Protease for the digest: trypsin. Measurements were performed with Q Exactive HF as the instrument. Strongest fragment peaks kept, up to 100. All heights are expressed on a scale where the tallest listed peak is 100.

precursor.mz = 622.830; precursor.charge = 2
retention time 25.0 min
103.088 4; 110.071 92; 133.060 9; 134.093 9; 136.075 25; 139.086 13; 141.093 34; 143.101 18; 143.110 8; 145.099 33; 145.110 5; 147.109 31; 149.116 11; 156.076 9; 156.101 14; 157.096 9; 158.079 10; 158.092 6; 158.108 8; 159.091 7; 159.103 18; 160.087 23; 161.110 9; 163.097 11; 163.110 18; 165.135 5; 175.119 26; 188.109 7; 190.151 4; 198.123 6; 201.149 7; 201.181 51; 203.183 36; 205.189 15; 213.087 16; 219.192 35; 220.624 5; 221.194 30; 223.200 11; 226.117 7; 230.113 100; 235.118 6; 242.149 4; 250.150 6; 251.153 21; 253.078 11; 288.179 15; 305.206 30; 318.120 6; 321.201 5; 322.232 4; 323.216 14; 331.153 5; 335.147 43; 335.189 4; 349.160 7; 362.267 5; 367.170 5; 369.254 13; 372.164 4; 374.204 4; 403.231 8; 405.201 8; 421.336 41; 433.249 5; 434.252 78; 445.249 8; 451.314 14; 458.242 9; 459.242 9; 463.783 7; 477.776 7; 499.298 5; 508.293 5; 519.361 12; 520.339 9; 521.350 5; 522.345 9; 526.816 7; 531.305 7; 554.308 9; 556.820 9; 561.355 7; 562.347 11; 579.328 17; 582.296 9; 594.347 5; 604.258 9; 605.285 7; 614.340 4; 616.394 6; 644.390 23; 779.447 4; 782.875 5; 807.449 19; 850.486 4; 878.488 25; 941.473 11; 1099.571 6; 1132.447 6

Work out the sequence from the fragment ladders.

Precursor (2+) at m/z 622.830: neutral mass 1243.645 Da.

We read the y series from the C-terminus, starting from water plus a proton (19.018):
y1 133.060: +114.042 = N
y2 230.113: +97.053 = P
y3 367.170: +137.057 = H
From the final y ion to the whole peptide (MH+): 877.48 = residues not identified by this step

b series, N-terminal end first, starting from the mass of a proton (1.007):
b1 434.252: +433.245 = E with the terminal +304.21
b2 531.305: +97.053 = P
b3 644.390: +113.085 = L/I
b4 807.449: +163.059 = Y
b5 878.488: +71.039 = A
Step from the final b ion to the whole peptide (MH+ - H2O): 348.15 = residues not identified by this step

(+304.21)-EPIYAHPN matches; calculated mass 1243.650 Da. These steps cannot tell L from I.

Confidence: high
Matched peaks: imm H = 110.07, y1 = 133.06, imm Y = 136.08, y2-NH3 = 213.09, y2 = 230.11, y3-H2O = 349.16, y3 = 367.17, internal-YAH = 372.16, internal-PIY = 374.20, b1 = 434.25, b2 = 531.31, internal-PIYAH = 582.30, a3 = 616.39, b3 = 644.39, b4 = 807.45, b5 = 878.49